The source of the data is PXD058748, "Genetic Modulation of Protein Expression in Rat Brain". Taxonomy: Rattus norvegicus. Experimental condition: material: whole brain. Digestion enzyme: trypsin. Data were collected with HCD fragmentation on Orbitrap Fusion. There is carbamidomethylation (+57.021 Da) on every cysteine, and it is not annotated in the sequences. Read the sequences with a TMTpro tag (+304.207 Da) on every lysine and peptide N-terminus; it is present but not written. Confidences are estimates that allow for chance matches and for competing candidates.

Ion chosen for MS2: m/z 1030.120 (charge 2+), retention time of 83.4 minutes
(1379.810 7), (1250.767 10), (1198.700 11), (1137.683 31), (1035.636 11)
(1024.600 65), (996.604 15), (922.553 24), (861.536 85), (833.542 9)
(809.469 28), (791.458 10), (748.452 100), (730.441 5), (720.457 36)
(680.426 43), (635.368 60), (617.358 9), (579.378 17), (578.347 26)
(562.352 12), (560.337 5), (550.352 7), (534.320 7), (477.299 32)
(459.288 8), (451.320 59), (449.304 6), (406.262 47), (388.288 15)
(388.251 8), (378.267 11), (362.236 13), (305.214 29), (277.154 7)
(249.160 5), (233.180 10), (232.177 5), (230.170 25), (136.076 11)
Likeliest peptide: TATGLLYIIETQK
Est. probability: 0.99
Modified residues: only the fixed ones
Calculated monoisotopic mass: 2058.2222 Da
Bond coverage: 12 of 12
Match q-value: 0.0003
Residues the ladder does not order: none
Fragment annotation:
| m/z | ion |
|---|---|
| 136.08 | immonium Y |
| 249.16 | int(LY-CO) |
| 277.15 | int(LY) |
| 305.21 | intact tag |
| 378.27 | a1 |
| 406.26 | b1 |
| 449.30 | a2 |
| 451.32 | y1 |
| 459.29 | b2-H2O |
| 477.30 | b2 |
| 550.35 | a3 |
| 560.34 | b3-H2O |
| 562.35 | y2-NH3 |
| 578.35 | b3 |
| 579.38 | y2 |
| 617.36 | b4-H2O |
| 635.37 | b4 |
| 680.43 | y3 |
| 720.46 | a5 |
| 730.44 | b5-H2O |
| 748.45 | b5 |
| 791.46 | y4-H2O |
| 809.47 | y4 |
| 833.54 | a6 |
| 861.54 | b6 |
| 922.55 | y5 |
| 996.60 | a7 |
| 1024.60 | b7 |
| 1035.64 | y6 |
| 1137.68 | b8 |
| 1198.70 | y7 |
| 1250.77 | b9 |
| 1379.81 | b10 |